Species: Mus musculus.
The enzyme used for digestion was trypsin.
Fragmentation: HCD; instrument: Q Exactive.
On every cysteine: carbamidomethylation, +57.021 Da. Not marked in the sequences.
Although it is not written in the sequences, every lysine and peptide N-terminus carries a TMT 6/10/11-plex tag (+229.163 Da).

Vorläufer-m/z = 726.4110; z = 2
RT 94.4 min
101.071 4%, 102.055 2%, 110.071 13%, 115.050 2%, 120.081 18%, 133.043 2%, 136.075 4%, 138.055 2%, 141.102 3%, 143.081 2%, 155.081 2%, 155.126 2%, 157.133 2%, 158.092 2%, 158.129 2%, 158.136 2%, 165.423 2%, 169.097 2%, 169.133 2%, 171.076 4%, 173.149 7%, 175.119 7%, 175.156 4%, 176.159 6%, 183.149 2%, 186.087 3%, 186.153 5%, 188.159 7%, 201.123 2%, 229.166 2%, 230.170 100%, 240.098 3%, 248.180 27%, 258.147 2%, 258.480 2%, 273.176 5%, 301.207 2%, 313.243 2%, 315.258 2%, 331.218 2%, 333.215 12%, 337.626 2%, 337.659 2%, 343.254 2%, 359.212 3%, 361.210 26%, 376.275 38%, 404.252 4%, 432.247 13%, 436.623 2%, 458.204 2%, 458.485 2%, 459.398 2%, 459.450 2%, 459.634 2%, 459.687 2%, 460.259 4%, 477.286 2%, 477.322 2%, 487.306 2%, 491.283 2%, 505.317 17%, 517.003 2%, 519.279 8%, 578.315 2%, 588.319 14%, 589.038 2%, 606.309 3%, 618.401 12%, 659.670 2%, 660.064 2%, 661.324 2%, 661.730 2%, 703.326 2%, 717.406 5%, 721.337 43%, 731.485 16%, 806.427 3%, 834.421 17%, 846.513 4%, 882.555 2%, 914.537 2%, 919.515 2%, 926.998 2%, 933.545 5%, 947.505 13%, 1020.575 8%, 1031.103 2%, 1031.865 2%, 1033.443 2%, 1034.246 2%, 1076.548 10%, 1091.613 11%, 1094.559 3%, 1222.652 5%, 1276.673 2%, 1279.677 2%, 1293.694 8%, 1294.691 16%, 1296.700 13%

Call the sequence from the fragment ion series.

Precursor: m/z 726.4110; charge: 2+; neutral mass: 1450.807 Da.

Reading the y ions from the C-terminus, with water plus a proton (19.018) as the start:
y1 376.275: +357.257 = K(+229.16)
y2 505.317: +129.042 = E
y3 618.401: +113.084 = L/I
y4 731.485: +113.084 = L/I
y5 846.513: +115.028 = D
y6 933.545: +87.032 = S
y7 1020.575: +87.030 = S
y8 1091.613: +71.038 = A
MH+ exceeds the last y ion by 360.20, corresponding to M with the terminal +229.16

b ions, from the N-terminus, starting at a proton (1.007):
b1 361.210: +360.203 = M with the terminal +229.16
b2 432.247: +71.037 = A
b3 519.279: +87.032 = S
b4 606.309: +87.030 = S
b5 721.337: +115.028 = D
b6 834.421: +113.084 = L/I
b7 947.505: +113.084 = L/I
b8 1076.548: +129.043 = E
From the last b ion up to MH+ less water: 357.26 = K(+229.16)

Spectrum assigned to MASSDLLEK (calc. 1450.811 Da). These steps cannot tell L from I.

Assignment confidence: high
What each peak is:
- y1, 376.275
- y2, 505.317
- y3, 618.401
- y4, 731.485
- y5, 846.513
- y6, 933.545
- y7, 1020.575
- y8, 1091.613
- b1, 361.210
- b2, 432.247
- b3, 519.279
- b4, 606.309
- b5, 721.337
- b6, 834.421
- b7, 947.505
- b8, 1076.548
- y2-H2O, 487.306
- b5-H2O, 703.326
- a1, 333.215
- a2, 404.252
- a3, 491.283
- a4, 578.315
- a6, 806.427
- a7, 919.515
- prec-H2O++, 717.406
- imm. E, 102.055
- cleaved tag, 230.170